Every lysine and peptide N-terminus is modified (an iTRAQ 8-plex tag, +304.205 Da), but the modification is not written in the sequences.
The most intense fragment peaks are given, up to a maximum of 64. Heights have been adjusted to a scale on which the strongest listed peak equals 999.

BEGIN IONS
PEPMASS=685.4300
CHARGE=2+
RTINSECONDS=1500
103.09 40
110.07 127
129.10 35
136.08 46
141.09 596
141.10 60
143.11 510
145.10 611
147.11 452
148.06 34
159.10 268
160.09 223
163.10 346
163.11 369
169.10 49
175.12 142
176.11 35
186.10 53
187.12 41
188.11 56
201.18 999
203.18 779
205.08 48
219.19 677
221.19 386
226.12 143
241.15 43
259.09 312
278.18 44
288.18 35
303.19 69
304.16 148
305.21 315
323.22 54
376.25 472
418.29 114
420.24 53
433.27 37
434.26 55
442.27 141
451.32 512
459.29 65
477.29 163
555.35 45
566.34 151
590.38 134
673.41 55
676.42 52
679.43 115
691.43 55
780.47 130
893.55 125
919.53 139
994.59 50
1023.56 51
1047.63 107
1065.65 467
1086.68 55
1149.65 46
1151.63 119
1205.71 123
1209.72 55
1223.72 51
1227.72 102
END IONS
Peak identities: 451.32 y1, 566.34 y2, 679.43 y3, 780.47 y4, 893.55 y5, 994.59 y6, 376.25 b1, 477.29 b2, 590.38 b3, 691.43 b4, 919.53 b6, 459.29 b2-H2O, 673.41 b4-H2O, 676.42 prec-H2O^2+, 305.21 tag ion
Sequence: ATLTIDK
Confidence: more likely than not
Competing matches: ATLTVEK, less likely
Observed mass: 1368.845 Da

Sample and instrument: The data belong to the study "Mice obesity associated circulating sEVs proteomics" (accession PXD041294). Recorded for this sample: organism: Mus musculus; strain: C57BL/6; material: circulating small extracellular vesicles from blood; extract: ultracentrifugation-purified small extracellular vesicles, tryptic peptides; diet: control diet and high fat diet samples mixed (iTRAQ). The proteins had been digested by trypsin. Instrument: Q Exactive.